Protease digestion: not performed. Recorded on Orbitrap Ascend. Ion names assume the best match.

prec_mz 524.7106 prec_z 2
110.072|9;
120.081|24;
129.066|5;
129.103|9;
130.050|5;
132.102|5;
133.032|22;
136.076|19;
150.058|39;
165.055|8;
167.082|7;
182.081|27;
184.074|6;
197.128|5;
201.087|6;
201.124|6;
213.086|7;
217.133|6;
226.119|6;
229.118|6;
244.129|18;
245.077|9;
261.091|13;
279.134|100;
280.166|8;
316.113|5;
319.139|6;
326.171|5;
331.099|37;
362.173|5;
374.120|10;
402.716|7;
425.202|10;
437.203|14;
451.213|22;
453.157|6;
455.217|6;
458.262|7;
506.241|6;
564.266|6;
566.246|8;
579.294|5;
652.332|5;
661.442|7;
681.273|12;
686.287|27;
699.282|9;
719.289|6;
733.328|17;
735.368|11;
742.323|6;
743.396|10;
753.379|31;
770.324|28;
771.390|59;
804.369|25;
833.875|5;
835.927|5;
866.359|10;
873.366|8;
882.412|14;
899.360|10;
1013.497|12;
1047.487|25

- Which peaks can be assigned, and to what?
  150.06	y1+ +M
326.17	b3+ +EPV
455.22	b4+ +E
699.28	b6+ +ED
770.32	b7+ +A
899.36	b8+ +E
261.09	y2-H2O+
437.20	b4-H2O+
566.25	b5-H2O+
681.27	b6-H2O+
742.32	a7+

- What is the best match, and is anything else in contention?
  {"EPVEEDAEM": "99%"}

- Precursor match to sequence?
  Compared with the calculated m/z (524.7106), the error amounts to 0.0 ppm.

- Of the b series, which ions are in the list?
  b3, b4, b6, b7 and b8.

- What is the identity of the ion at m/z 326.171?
  m/z 326.171, ion b3+, the first 3 residues (EPV), charge 1+.